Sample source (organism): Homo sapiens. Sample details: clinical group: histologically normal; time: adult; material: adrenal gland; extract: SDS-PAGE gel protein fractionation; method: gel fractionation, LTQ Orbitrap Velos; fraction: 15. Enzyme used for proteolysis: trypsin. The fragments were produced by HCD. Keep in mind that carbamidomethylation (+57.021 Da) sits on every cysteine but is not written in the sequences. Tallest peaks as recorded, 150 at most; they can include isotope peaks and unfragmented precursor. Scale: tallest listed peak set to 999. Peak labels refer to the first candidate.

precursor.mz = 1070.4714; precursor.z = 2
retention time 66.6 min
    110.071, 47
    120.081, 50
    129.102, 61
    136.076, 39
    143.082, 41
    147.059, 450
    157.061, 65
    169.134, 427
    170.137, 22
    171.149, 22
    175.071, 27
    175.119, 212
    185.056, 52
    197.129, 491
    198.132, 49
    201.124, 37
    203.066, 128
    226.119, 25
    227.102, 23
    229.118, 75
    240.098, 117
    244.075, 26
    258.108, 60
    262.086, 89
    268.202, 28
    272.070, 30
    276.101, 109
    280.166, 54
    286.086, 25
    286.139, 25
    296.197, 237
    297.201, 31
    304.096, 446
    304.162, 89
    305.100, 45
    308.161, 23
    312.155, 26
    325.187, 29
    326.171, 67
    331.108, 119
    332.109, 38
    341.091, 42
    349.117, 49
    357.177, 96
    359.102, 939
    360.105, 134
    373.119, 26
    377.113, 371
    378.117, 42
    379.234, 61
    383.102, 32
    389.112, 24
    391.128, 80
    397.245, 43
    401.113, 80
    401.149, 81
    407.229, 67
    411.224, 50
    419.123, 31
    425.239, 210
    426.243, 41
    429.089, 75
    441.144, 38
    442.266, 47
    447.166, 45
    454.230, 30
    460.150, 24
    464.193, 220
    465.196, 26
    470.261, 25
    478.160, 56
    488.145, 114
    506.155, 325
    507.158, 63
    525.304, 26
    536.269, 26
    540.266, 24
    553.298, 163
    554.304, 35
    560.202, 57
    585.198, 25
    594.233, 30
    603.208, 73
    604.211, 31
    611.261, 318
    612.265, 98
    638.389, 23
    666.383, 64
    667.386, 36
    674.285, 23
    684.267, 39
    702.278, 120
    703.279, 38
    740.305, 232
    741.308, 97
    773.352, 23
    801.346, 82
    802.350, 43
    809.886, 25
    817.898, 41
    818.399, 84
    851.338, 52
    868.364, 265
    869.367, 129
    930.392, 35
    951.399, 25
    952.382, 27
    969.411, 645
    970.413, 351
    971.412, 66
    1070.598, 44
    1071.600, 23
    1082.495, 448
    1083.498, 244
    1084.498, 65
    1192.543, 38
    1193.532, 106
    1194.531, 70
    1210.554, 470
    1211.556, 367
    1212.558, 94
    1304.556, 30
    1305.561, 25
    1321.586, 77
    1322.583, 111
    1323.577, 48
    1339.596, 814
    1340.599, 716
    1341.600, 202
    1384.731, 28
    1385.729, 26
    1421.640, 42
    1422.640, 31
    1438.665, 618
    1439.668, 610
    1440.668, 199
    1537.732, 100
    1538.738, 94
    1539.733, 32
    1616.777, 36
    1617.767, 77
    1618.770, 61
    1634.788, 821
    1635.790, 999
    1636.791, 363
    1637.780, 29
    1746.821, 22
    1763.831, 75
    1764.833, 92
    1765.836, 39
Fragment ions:
120.081,immonium F
169.134,int(PV-CO)
170.137,int(PV-CO) M+1
175.119,y1
197.129,int(PV)
198.132,int(PV) M+1
201.124,int(VE-CO)
227.102,int(EP)
229.118,int(VE)
240.098,int(EQ-H2O)
258.108,int(EQ)
296.197,int(PVV)
297.201,int(PVV) M+1
304.162,y2
308.161,int(EPV-H2O)
326.171,int(EPV)
349.117,a3
357.177,int(VEQ)
359.102,b3-H2O
360.105,b3-H2O M+1
377.113,b3
378.117,b3 M+1
425.239,int(EPVV)
426.243,int(EPVV) M+1
447.166,y3-NH3
464.193,y3
465.196,y3 M+1
470.261,int(VEQL)
478.160,a4
488.145,b4-H2O
506.155,b4
507.158,b4 M+1
553.298,int(PVVEQ)
554.304,int(PVVEQ) M+1
585.198,b5-H2O
594.233,y4-NH3
603.208,b5
604.211,b5 M+1
611.261,y4
612.265,y4 M+1
666.383,int(PVVEQL)
667.386,int(PVVEQL) M+1
674.285,a6
684.267,b6-H2O
702.278,b6
703.279,b6 M+1
740.305,y5
741.308,y5 M+1
773.352,a7
801.346,b7
802.350,b7 M+1
817.898,y13++
851.338,y6-NH3
868.364,y6
869.367,y6 M+1
930.392,b8
951.399,y7-H2O
952.382,y7-NH3
969.411,y7
970.413,y7 M+1
971.412,y7 M+2
1082.495,y8
1083.498,y8 M+1
1084.498,y8 M+2
1192.543,y9-H2O
1193.532,y9-NH3
1194.531,y9-NH3 M+1
1210.554,y9
1211.556,y9 M+1
1212.558,y9 M+2
1321.586,y10-H2O
1322.583,y10-H2O M+1
1323.577,y10-H2O M+2
1339.596,y10
1340.599,y10 M+1
1341.600,y10 M+2
1421.640,y11-NH3
1422.640,y11-NH3 M+1
1438.665,y11
1439.668,y11 M+1
1440.668,y11 M+2
1537.732,y12
1538.738,y12 M+1
1539.733,y12 M+2
1616.777,y13-H2O
1617.767,y13-NH3
1618.770,y13-NH3 M+1
1634.788,y13
1635.790,y13 M+1
1636.791,y13 M+2
1637.780,y13 M+3
1763.831,y14
1764.833,y14 M+1
1765.836,y14 M+2
Peptide matches: {"(+43.01)-DSMEPVVEQLTQEFCER": 0.99}
Molecular formula: C88H138N24O34S2
Intensity explained: 83%
Backbone bonds with an ion: 14 of 16
Observed mass: 2138.928 Da
Order taken from the database: D1-M3